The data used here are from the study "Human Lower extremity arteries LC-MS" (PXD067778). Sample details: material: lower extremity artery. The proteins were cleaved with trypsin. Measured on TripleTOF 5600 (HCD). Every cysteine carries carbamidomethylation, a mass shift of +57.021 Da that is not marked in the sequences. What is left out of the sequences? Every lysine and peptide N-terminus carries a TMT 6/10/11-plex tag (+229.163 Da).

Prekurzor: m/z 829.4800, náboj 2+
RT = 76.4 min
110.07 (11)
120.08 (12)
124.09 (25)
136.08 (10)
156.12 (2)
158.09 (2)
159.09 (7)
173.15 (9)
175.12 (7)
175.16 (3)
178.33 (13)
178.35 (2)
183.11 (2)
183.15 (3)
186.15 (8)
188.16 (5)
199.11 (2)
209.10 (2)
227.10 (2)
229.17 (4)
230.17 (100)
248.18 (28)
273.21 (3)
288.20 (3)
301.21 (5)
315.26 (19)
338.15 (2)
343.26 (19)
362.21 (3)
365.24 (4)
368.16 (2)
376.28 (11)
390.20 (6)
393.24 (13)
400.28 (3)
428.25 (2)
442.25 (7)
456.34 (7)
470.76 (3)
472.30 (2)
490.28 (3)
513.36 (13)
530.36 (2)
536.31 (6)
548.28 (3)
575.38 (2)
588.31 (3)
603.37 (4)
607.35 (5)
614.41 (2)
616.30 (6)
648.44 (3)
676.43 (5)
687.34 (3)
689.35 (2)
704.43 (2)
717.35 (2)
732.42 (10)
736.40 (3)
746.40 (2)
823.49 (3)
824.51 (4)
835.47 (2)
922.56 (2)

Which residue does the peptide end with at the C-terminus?
K (lysine).

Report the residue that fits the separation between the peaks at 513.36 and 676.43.
The peaks are 163.07 apart, matching tyrosine (Y) with residue mass 163.06.

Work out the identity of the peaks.
230.17 -> whole tag; 315.26 -> a1; 343.26 -> b1; 513.36 -> b3; 120.08 -> Imm-F; 376.28 -> y1; 136.08 -> Imm-Y; 456.34 -> b2; 536.31 -> y2; 676.43 -> b4; 607.35 -> y3; 648.44 -> a4; 736.40 -> y4; 823.49 -> b5; 368.16 -> internal GYF; 922.56 -> b6

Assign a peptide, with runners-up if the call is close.
  IIGYFVEACK: 90%

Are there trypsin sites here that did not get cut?
None present.